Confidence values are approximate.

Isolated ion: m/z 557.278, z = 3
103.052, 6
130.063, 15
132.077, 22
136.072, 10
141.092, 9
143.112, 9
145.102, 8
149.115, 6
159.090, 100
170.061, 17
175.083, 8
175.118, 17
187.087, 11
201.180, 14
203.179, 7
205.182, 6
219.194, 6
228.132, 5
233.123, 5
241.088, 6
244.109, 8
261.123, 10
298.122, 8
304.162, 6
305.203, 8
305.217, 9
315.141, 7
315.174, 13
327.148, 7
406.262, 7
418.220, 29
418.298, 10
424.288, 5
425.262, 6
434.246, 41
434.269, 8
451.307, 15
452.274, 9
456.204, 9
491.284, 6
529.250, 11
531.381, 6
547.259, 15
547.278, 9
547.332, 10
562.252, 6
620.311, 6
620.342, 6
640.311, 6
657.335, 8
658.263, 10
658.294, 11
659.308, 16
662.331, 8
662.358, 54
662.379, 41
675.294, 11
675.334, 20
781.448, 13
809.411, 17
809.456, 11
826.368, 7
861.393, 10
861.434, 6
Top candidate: (+304.21)-ELDFWQEGWR (confidence 99%)
Molecular formula: C71[13C]7H108N19[15N]O21; Calculated mass: 1668.8203 Da; Backbone bonds with an ion: 7 of 9; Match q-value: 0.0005; Species: Felis catus; Order taken from the database: E1-L2, G8-W9
Fragment annotation: imm. W 159.090, y1 175.118, a1 406.262, y3 418.220, y4-H2O 529.250, y4 547.259, b2 547.332, y8++ 562.252, y5-NH3 658.294, b3 662.358, y5 675.334, y6 861.393

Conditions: Species sampled: Felis catus. The sample: time: 7 days post-infection. Proteolysis was carried out with trypsin. Data were collected on TripleTOF 5600.